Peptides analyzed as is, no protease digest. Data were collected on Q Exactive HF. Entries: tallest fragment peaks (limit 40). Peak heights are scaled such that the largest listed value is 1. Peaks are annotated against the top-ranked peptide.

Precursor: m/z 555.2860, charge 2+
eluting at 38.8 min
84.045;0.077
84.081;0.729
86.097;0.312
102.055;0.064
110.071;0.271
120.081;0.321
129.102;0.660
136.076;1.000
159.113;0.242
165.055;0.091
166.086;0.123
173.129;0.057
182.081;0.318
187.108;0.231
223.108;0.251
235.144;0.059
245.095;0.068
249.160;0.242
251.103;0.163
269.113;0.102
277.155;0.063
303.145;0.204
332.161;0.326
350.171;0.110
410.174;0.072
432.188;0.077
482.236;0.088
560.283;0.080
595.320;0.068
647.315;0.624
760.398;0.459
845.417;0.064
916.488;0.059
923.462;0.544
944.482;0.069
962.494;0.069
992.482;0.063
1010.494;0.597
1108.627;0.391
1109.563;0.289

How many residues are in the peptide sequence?
9 amino acid residues.

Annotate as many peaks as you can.
ion	m/z
immonium E-H2O	84.045
immonium K-NH3	84.081
immonium L/I	86.097
immonium E	102.055
immonium H	110.071
immonium F	120.081
immonium Y	136.076
a2	159.113
y1	166.086
b2	187.108
int(SY-CO)	223.108
int(YI-CO)	249.160
int(SY)	251.103
int(YI)	277.155
y2	303.145
b3-H2O	332.161
b3	350.171
y3	432.188
int(SKEH)	482.236
y4	560.283
y5	647.315
y6	760.398
a8	916.488
y7	923.462
b8	944.482
y8-H2O	992.482
y8	1010.494
precursor	1109.563

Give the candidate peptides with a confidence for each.
VSYISKEHF
Confidence in the match: 0.99

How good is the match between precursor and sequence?
Theoretical m/z 555.2849; mass error +1.9 ppm.

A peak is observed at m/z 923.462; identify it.
The ion y7 gives the peak at m/z 923.462; it corresponds to the last 7 residues (YISKEHF), charge 1+.